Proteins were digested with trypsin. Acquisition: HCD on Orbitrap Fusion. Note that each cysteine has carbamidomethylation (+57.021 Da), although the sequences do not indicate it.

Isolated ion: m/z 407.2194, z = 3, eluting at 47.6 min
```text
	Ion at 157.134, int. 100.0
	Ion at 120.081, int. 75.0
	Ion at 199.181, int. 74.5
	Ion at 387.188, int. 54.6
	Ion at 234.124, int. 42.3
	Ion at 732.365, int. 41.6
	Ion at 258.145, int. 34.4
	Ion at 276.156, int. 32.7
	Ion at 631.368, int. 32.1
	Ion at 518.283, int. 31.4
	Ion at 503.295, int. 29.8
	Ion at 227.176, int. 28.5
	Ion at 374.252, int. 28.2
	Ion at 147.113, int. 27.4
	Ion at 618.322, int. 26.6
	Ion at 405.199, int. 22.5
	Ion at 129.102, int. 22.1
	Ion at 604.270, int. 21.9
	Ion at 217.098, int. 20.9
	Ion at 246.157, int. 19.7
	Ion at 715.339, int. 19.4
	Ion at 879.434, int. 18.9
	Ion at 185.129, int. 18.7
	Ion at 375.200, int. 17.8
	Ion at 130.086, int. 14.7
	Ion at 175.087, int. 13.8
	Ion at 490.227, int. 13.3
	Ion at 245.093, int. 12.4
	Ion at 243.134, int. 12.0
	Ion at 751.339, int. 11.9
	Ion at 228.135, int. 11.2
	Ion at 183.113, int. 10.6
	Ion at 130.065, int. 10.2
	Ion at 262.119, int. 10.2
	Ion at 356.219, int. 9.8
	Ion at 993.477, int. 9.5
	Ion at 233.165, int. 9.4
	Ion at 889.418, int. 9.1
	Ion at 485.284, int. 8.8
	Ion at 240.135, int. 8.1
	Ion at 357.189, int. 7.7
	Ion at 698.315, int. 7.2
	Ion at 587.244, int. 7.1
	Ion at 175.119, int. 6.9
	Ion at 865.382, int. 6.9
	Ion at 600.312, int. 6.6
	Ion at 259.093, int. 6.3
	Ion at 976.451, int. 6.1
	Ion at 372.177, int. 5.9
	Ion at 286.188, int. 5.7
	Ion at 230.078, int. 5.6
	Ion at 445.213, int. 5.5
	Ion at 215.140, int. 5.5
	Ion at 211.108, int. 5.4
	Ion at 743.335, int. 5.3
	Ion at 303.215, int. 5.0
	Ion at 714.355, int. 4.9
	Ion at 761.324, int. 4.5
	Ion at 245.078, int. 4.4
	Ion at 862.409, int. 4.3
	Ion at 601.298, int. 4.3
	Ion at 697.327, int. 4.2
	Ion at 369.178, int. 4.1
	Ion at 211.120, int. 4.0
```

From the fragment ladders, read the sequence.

The precursor, m/z 407.2194 with charge state 3+, has neutral mass 1218.636 Da.

y ladder (C-terminus first), start = water + proton (19.018):
y1 147.113: +128.095 = K
y2 303.215: +156.102 = R
y3 374.252: +71.037 = A
y4 503.295: +129.043 = E
y5 618.322: +115.027 = D
y6 732.365: +114.043 = N
y7 879.434: +147.069 = F
y8 993.477: +114.043 = N
Whole peptide (MH+) minus the last y ion: 226.17 = perhaps L/I + L/I

From these steps alone: (226.17 Da)NFNDEARK.

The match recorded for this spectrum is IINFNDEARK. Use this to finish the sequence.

II weighs 226.168, for the gap of 226.17.
Its calculated mass is 1218.636 Da, and the precursor gives 1218.636.

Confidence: near certain, 99%
Ion assignments: y1 147.113 | y2 303.215 | y3 374.252 | y4 503.295 | y5 618.322 | y6 732.365 | y7 879.434 | y8 993.477 | b2 227.176 | y1-H2O 129.102 | y1-NH3 130.086 | y2-NH3 286.188 | y4-H2O 485.284 | y5-H2O 600.312 | y5-NH3 601.298 | y6-H2O 714.355 | y6-NH3 715.339 | y7-NH3 862.409 | y8-NH3 976.451 | a2 199.181 | internal EAR 357.189 | imm. F 120.081